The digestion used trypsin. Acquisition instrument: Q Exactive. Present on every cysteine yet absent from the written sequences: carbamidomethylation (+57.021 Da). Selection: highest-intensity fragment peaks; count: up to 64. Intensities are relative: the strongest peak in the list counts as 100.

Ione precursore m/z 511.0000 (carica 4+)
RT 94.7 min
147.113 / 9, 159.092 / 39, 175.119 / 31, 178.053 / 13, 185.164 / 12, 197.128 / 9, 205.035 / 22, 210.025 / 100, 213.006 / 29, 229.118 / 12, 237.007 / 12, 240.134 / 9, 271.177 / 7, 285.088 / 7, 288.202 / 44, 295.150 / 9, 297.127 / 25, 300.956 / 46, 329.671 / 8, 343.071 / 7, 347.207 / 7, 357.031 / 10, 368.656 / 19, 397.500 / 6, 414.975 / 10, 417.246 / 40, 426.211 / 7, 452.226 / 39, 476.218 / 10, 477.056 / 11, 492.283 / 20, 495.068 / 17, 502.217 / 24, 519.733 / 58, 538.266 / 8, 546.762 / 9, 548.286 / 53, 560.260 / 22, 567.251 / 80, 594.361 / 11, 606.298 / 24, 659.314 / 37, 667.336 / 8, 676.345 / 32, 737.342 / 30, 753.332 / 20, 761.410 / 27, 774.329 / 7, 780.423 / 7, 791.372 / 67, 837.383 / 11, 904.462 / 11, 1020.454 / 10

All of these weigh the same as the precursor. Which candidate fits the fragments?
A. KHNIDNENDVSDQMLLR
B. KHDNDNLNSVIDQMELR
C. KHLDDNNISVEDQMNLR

B

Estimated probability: 99%
Explained peaks: 175.119: y1, 271.177: y2-NH3, 288.202: y2, 329.671: y5-H2O^2, 417.246: y3, 476.218: b8^2, 519.733: b9^2, 548.286: y4, 560.260: b10-H2O^2, 659.314: y5-NH3, 676.345: y5, 791.372: y6, 837.383: b7, 904.462: y7, 1020.454: b9-H2O